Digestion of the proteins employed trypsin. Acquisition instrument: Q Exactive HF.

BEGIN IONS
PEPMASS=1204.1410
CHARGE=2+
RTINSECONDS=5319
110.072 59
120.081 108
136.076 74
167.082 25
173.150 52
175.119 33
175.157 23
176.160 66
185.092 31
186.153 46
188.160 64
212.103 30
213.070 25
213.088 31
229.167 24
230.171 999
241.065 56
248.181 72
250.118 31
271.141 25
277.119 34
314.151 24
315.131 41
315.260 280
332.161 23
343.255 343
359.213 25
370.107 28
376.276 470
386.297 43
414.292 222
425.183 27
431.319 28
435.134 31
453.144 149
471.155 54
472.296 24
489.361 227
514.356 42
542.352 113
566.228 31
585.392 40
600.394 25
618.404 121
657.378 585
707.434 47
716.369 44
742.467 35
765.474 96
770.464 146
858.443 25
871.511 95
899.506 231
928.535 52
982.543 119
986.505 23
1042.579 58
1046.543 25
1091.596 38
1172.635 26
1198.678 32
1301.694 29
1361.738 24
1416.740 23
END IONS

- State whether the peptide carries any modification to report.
  Yes, the peptide is modified: a TMT 6/10/11-plex tag on the N-terminus, oxidation on M7 and a TMT 6/10/11-plex tag on K16.

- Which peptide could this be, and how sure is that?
  [TMT6plex]-IAQDLEM[Oxidation]YGVNYFEIK[TMT6plex] - 99%

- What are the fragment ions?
  intact tag: 230.171
b4: 657.378
y1: 376.276
b1: 343.255
a1: 315.260
b6: 899.506
y2: 489.361
b2: 414.292
b5: 770.464
y3: 618.404
b7-64: 982.543
b3: 542.352
F immonium: 120.081
y4: 765.474
a6: 871.511
Y immonium: 136.076
y6: 1042.579
y5: 928.535
a2: 386.297
a3: 514.356
AQD internal: 315.131
a5: 742.467
FE internal: 277.119
y8: 1198.678
b10-64: 1301.694
NYF internal: 425.183
b7: 1046.543
GVN internal: 271.141
y3-18: 600.394
y9: 1361.738

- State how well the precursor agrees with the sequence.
  Theoretical m/z = 1204.1346, thus error = +5.3 ppm.